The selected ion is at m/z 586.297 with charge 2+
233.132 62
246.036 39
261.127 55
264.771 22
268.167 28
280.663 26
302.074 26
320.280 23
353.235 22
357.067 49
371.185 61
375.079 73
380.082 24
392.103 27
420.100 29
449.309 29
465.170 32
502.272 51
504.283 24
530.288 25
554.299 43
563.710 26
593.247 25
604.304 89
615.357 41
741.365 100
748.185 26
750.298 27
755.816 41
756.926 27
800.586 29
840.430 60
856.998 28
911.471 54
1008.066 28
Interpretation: M[Oxidation]LAVHNVTDR (confidence 90%)
PTMs: oxidation on M1 | Monoisotopic mass: 1170.5815 Da | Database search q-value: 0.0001 | Taxon: Chlorobaculum tepidum | Neutral mass: 1170.579 Da | Order not fixed by the main ion series: M1-L2, N6-R10
Ions assigned: 233.132 is a2+, 261.127 is b2+, 268.167 is b3-CH4SO+, 371.185 is y6++, 554.299 is precursor-CH4SO++, 604.304 is y5+, 741.365 is y6+, 840.430 is y7+, 911.471 is y8+

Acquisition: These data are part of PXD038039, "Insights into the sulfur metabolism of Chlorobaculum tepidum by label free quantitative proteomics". Organism: Chlorobaculum tepidum TLS. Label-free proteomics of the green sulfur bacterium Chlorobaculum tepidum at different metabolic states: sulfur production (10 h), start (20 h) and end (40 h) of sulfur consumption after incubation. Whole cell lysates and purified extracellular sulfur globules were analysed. Sample conditions: material: whole cell lysate; time: 40 hours post incubation. The peptides result from digestion with trypsin. MS2 fragmentation method: HCD.